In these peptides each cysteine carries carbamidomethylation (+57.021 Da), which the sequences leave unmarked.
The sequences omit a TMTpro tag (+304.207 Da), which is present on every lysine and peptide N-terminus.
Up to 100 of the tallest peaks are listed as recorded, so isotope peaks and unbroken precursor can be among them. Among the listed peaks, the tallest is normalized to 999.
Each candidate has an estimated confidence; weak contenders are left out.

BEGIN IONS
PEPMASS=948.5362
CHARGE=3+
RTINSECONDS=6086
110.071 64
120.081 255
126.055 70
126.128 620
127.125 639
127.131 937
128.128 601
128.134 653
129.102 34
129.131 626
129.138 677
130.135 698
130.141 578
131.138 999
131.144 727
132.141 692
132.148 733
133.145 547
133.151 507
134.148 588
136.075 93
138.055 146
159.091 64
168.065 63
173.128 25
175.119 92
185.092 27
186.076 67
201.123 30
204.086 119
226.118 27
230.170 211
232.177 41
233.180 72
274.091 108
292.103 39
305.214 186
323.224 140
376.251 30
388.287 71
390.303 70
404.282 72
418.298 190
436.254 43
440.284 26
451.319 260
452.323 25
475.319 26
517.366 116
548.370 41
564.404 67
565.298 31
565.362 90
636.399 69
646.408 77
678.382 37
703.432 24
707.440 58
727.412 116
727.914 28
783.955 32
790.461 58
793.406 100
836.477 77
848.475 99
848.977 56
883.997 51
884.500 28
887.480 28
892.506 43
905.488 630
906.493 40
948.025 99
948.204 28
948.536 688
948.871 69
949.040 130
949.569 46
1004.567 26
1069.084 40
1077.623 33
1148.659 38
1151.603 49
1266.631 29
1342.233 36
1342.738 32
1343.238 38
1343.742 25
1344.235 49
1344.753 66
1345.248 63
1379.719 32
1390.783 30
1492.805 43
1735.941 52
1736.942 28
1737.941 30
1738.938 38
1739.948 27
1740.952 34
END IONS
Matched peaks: 451.32 y1 +K | 565.36 y2 +N | 636.40 y3 +A | 707.44 y4 +A | 836.48 y5 +E | 1077.62 y7 +QI | 1148.66 y8 +A | 1390.78 y10 +LE | 436.25 b1 +M | 565.30 b2 +E | 678.38 b3 +I | 793.41 b4 +D | 727.41 b7^2+ +LKD | 783.96 b8^2+ +L | 848.48 b9^2+ +E | 884.00 b10^2+ +A | 1004.57 b12^2+ +QI | 1069.08 b13^2+ +E | 948.54 p^3+ | 790.46 int. KDLE | 305.21 cleaved tag | 126.13 tag reporter | 127.13 tag reporter | 127.13 tag reporter | 128.13 tag reporter | 128.13 tag reporter | 129.13 tag reporter | 129.14 tag reporter | 130.14 tag reporter | 130.14 tag reporter | 131.14 tag reporter | 131.14 tag reporter | 132.14 tag reporter | 132.15 tag reporter | 133.15 tag reporter | 133.15 tag reporter | 134.15 tag reporter | 452.32 y1 13C | 727.91 b7^2+ 13C | 848.98 b9^2+ 13C | 884.50 b10^2+ 13C | 948.87 p^3+ 13C
First choice: MEIDLKDLEAQIEAANK (99%)
Precursor error: -2.3 ppm | Share of listed intensity explained: 75% | Backbone bonds with an ion: 13 of 16 | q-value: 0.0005 | Protein match: Myosin-10 (MYH10, P35580) | Measured neutral mass: 2842.587 Da

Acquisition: Species: Homo sapiens. Proteolysis was carried out with trypsin. For these measurements the instrument was Orbitrap Exploris 480 and fragmentation was done by HCD.